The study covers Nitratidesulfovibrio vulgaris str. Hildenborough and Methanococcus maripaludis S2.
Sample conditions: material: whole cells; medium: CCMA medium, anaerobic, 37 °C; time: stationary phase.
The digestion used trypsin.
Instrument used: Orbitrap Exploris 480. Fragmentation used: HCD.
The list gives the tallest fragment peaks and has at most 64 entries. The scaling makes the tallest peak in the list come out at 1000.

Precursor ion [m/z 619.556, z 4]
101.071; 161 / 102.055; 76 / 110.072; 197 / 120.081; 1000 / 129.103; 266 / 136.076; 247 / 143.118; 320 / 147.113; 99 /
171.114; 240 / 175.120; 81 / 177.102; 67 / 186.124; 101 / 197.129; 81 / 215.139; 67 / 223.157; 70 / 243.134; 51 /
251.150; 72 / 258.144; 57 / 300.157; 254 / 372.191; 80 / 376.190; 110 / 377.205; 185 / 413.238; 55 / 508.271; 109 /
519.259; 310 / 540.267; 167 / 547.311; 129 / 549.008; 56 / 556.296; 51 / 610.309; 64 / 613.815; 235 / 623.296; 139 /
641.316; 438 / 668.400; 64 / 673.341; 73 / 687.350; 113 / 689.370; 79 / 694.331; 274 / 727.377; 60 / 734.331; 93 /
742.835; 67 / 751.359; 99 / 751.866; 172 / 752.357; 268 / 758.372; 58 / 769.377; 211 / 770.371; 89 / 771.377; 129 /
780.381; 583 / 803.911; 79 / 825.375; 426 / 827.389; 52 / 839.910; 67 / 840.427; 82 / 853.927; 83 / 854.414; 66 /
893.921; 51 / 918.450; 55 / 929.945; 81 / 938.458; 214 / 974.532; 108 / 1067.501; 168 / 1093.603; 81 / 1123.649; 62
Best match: KAGDFVATAIHDFEGFQTYTEK
Posterior probability: 99%
Theoretical neutral mass: 2474.1754 Da | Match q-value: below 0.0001
Fragment matches:
Imm-Q: 101.071
Imm-E: 102.055
Imm-H: 110.072
Imm-F: 120.081
y1-H2O: 129.103
Imm-Y: 136.076
VA-CO internal: 143.118
y1: 147.113
VA internal: 171.114
IH-CO internal: 223.157
IH internal: 251.150
y2-H2O: 258.144
b4: 372.191
y6-H2O 2+: 376.190
y3: 377.205
b5: 519.259
y4: 540.267
b11 2+: 556.296
b12 2+: 613.815
y5: 641.316
b13 2+: 687.350
b7: 689.370
y6-H2O: 751.359
b14 2+: 751.866
y6-NH3: 752.357
y6: 769.377
b15-H2O 2+: 771.377
b15 2+: 780.381
y15 2+: 893.921
b10: 974.532